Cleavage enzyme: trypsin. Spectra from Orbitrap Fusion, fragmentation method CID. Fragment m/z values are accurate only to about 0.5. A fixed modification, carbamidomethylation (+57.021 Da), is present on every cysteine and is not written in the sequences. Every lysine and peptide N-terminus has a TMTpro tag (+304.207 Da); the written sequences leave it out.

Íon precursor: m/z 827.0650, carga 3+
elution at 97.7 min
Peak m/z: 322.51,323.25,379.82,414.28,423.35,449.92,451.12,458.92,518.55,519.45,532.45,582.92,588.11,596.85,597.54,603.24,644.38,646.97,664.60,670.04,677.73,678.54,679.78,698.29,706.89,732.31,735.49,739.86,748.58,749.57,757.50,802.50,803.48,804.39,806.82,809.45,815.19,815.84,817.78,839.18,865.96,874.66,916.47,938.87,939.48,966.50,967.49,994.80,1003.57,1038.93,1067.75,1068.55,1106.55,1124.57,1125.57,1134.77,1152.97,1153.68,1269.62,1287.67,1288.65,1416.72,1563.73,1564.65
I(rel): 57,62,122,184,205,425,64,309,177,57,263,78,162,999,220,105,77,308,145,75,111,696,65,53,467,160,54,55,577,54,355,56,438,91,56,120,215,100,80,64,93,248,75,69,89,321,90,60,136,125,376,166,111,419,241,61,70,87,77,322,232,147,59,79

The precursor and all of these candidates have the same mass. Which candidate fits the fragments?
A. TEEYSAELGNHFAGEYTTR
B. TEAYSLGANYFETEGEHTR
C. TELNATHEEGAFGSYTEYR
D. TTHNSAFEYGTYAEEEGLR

Answer: D, TTHNSAFEYGTYAEEEGLR. Count the b and y ions that match: 2 for A, 1 for B, 4 for C and 26 for D.

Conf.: 99%
Assigned peaks:
379.82 b4^2
423.35 b5^2
458.92 b6^2
532.45 b7^2
596.85 b8^2
603.24 y5
678.54 b9^2
706.89 b10^2
732.31 y6
748.58 b11-18^2
757.50 b11^2
803.48 y7
804.39 y7+i
817.78 y14^2
839.18 b12^2
874.66 b13^2
916.47 b6
938.87 b14^2
966.50 y8
967.49 y8+i
1003.57 b15^2
1067.75 y9 or b16^2
1106.55 y10-18
1124.57 y10
1125.57 y10+i
1152.97 b18^2
1269.62 y11-18
1287.67 y11
1288.65 y11+i
1416.72 y12
1563.73 y13